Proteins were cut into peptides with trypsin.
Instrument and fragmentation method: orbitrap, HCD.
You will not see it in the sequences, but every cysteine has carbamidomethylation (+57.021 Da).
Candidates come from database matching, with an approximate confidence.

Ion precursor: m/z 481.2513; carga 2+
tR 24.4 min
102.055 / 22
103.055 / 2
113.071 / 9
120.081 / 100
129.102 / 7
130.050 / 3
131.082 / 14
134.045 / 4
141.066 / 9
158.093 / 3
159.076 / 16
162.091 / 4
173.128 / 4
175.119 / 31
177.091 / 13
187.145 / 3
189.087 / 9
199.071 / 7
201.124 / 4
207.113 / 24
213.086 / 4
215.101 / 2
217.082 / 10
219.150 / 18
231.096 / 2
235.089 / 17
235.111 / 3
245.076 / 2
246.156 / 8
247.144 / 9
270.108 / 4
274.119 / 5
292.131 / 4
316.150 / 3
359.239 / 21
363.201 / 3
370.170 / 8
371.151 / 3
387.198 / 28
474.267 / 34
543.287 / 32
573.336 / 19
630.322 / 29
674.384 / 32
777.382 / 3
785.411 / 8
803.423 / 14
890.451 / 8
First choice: ASETVDIAR - near certain
Modifications: none | Molecular formula: C39H68N12O16 | Theoretical neutral mass: 960.4876 Da | Matched intensity: 40% | Bond coverage: 8 of 8 | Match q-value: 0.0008 | Precursor neutral mass: 960.488 Da | Stretches of unproven order: none
Fragment ions: 175.119 y1 | 246.156 y2 | 359.239 y3 | 474.267 y4 | 573.336 y5 | 674.384 y6 | 803.423 y7 | 890.451 y8 | 159.076 b2 | 158.093 y1-NH3 | 785.411 y7-H2O | 141.066 b2-H2O | 270.108 b3-H2O | 371.151 b4-H2O | 131.082 a2 | 316.150 TVD internal | 102.055 Imm-E